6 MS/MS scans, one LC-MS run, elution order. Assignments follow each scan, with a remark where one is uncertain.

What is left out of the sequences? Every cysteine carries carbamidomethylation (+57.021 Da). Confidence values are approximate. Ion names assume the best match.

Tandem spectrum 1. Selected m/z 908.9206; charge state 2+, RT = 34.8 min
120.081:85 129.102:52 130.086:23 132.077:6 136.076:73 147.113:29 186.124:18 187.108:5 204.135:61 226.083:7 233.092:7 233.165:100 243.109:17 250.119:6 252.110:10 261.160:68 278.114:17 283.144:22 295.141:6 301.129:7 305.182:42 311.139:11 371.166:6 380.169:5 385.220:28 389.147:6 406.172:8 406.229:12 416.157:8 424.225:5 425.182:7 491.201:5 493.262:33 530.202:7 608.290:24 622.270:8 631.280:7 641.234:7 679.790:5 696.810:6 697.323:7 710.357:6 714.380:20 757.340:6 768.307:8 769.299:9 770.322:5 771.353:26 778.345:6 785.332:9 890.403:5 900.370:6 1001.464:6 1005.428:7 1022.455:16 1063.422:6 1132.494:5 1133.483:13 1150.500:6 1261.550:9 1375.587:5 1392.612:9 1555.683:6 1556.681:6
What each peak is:
147.11 y1+ +K
204.14 y2+ +G
305.18 y3+ +T
406.23 y4+ +T
493.26 y5+ +S
608.29 y6+ +D
771.35 y7+ +Y
1022.46 y9+ +NH
1392.61 y12+ +NQQ
696.81 y12++
1555.68 y13+ +Y
778.35 y13++
261.16 b2+ +IF
424.23 b3+ +Y
129.10 y1-H2O+
130.09 y1-NH3+
186.12 y2-H2O+
187.11 y2-NH3+
1005.43 y9-NH3+
1132.49 y10-H2O+
1133.48 y10-NH3+
1261.55 y11-NH3+
631.28 y11-NH3++
1375.59 y12-NH3+
233.17 a2+
243.11 internal-NQ
250.12 internal-YN-CO
252.11 internal-NH
278.11 internal-YN
283.14 internal-FY-CO
301.13 internal-HY
311.14 internal-FY
371.17 internal-NQQ
380.17 internal-QNH
406.17 internal-YNQ
416.16 internal-HYD
425.18 internal-FYN
530.20 internal-NHYD
120.08 immonium F
136.08 immonium Y
1556.68 y13+ iso1
Proposed sequence: IFYNQQNHYDSTTGK isolated at M+1, 99%
Molecular formula: C80H114N22O27
Calculated monoisotopic mass: 1814.8224 Da
Observed mass: 1815.827 Da (M+1 peak)

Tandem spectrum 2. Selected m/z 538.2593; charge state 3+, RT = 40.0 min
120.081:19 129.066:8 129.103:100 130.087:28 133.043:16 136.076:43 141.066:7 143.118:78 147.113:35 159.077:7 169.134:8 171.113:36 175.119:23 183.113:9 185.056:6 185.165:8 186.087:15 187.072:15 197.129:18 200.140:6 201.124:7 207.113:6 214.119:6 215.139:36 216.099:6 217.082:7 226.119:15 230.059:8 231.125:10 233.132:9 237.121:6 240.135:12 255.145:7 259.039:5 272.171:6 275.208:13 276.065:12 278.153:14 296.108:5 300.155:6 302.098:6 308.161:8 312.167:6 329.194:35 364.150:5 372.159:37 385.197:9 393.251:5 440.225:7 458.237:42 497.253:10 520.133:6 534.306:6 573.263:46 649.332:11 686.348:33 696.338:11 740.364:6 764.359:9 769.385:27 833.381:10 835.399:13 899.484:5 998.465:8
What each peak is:
147.11 y1+ +K
275.21 y2+ +K
534.31 y4+ +MQ
649.33 y5+ +D
764.36 y6+ +D
835.40 y7+ +A
998.47 y8+ +Y
171.11 b2+ +LG
300.16 b3+ +E
129.10 y1-H2O+
130.09 y1-NH3+
143.12 a2+
302.10 internal-ADD
136.08 immonium Y
Proposed sequence: LGEVN(+0.98)TYADDMQKK, 45%; LGEVNTYADDMQKK isolated at M+1, 45%
Observed mass: 1611.756 Da

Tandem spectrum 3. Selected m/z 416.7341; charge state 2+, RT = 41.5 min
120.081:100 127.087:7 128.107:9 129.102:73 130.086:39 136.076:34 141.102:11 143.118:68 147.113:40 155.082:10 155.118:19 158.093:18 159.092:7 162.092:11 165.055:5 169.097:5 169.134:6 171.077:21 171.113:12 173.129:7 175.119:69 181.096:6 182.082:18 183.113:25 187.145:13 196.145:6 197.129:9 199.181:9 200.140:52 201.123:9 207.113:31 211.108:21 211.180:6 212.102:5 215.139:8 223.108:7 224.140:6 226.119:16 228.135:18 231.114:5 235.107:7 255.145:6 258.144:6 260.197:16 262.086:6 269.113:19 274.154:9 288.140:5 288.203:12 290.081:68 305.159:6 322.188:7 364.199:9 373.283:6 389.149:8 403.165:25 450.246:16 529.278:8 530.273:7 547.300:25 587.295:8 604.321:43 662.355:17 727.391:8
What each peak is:
175.12 y1+ +R
322.19 y2+ +F
450.25 y4+ +GA
547.30 y5+ +P
274.15 y5++
604.32 y6+ +G
228.14 b2+ +NL
158.09 y1-NH3+
305.16 y2-NH3+
530.27 y5-NH3+
587.30 y6-NH3+
211.11 b2-NH3+
364.20 b4-H2O+
200.14 a2+
212.10 internal-GPG
226.12 internal-PGA
120.08 immonium F
Proposed sequence: NLGPGAFR isolated at M+1, 90%
Molecular formula: C37H58N12O10
Calculated monoisotopic mass: 830.4399 Da
Observed mass: 831.454 Da (M+1 peak)

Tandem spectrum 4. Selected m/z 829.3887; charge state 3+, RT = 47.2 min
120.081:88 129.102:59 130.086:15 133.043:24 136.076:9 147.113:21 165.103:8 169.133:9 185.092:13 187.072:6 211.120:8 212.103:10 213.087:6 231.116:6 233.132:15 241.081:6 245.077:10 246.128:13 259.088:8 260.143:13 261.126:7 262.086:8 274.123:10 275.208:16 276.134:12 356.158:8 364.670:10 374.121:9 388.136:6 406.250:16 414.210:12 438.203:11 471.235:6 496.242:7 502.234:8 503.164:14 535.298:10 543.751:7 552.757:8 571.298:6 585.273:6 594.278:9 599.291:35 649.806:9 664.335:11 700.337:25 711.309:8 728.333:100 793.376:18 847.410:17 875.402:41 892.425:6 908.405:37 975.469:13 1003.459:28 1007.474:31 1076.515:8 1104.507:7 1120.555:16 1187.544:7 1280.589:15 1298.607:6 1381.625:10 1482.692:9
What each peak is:
147.11 y1+ +K
275.21 y2+ +K
406.25 y3+ +M
664.34 y5+ +EE
793.38 y6+ +E
908.41 y7+ +D
1007.47 y8+ +V
1120.56 y9+ +L
1280.59 y10+ +C
1381.63 y11+ +T
1482.69 y12+ +T
414.21 b4+
471.24 b5+ +G
599.29 b6+ +Q
728.33 b7+ +E
364.67 b7++
875.40 b8+ +F
438.20 b8++
1003.46 b9+ +Q
502.23 b9++
1104.51 b10+ +T
552.76 b10++
129.10 y1-H2O+
130.09 y1-NH3+
211.12 b2-NH3+
711.31 b7-NH3+
356.16 b7-NH3++
543.75 b10-H2O++
1187.54 b11-H2O+
594.28 b11-H2O++
571.30 a6+
700.34 a7+
847.41 a8+
975.47 a9+
1076.52 a10+
187.07 internal-GE
245.08 internal-DE
246.13 internal-CL-CO
260.14 internal-MK
262.09 internal-TC
274.12 internal-CL
276.13 internal-FQ
374.12 internal-DEE
388.14 internal-EEE
503.16 internal-DEEE
120.08 immonium F
133.04 immonium C(cam)
Proposed sequence: ARGEGQEFQTTCLVDEEEMKK isolated at M+1, 99%
Molecular formula: C102H165N29O39S2
Calculated monoisotopic mass: 2484.1261 Da
Observed mass: 2485.144 Da (M+1 peak)

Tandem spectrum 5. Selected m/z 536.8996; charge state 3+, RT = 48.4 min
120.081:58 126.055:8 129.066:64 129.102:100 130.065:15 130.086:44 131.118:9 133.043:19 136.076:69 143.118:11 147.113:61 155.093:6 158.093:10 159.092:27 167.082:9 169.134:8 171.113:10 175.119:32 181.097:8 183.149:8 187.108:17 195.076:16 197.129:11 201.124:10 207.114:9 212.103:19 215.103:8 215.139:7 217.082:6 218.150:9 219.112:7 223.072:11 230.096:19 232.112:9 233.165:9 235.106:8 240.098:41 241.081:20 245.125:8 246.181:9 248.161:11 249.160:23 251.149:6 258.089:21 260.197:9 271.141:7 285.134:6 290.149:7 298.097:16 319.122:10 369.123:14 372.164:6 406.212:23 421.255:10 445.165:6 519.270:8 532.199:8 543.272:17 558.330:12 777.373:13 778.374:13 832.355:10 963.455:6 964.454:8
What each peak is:
147.11 y1+ +K
246.18 y2+ +V
406.21 y3+ +C
543.27 y4+ +H
777.37 y6+ +SF
963.46 y7+ +W
129.10 y1-H2O+
130.09 y1-NH3+
240.10 b2-H2O+
241.08 b2-NH3+
372.16 internal-SFH
445.17 internal-FHC
532.20 internal-SFHC
120.08 immonium F
133.04 immonium C(cam)
159.09 immonium W
778.37 y6+ iso1
964.45 y7+ iso1
Proposed sequence: EQEPCWSFHCVK isolated at M+2, 99%
Molecular formula: C70H99N19O21S2
Calculated monoisotopic mass: 1605.6704 Da
Observed mass: 1607.677 Da (M+2 peak)

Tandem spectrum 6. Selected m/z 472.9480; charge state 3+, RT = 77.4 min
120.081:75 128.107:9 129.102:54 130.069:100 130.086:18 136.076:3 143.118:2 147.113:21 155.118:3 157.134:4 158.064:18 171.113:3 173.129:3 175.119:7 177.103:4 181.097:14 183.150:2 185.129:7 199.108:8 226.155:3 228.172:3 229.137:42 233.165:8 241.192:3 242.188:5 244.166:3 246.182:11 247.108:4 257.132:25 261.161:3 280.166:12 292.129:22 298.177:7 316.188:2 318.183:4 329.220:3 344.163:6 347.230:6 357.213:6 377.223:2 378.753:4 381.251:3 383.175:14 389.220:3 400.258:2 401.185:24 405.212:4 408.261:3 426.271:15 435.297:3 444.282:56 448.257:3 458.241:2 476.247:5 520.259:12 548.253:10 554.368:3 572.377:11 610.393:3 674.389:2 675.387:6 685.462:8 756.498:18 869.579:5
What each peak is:
147.11 y1+ +K
246.18 y2+ +V
347.23 y3+ +T
444.28 y4+ +P
572.38 y5+ +K
685.46 y6+ +L
756.50 y7+ +A
378.75 y7++
869.58 y8+ +I
435.30 y8++
158.06 b1+ +(+26.02)-M
257.13 b2+ +V
344.16 b3+ +S
401.19 b4+ +G
548.25 b5+ +F
129.10 y1-H2O+
130.09 y1-NH3+
228.17 y2-H2O+
329.22 y3-H2O+
426.27 y4-H2O+
554.37 y5-H2O+
383.18 b4-H2O+
130.07 a1+
229.14 a2+
520.26 a5+
157.13 internal-IA-CO
171.11 internal-PT-CO
181.10 internal-PT-H2O
185.13 internal-IA
199.11 internal-PT
226.16 internal-KP
233.17 internal-FI-CO
242.19 internal-LK
261.16 internal-FI
280.17 internal-PTV-H2O
292.13 internal-SGF
298.18 internal-PTV
318.18 internal-GFI
389.22 internal-GFIA
405.21 internal-SGFI
120.08 immonium F
Proposed sequence: (+26.02)-MVSGFIALKPTVK, 90%
Calculated monoisotopic mass: 1415.8210 Da
Observed mass: 1415.822 Da

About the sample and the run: The proteins were cleaved with trypsin. The fragmentation method was HCD, and the measurements were made on Q Exactive.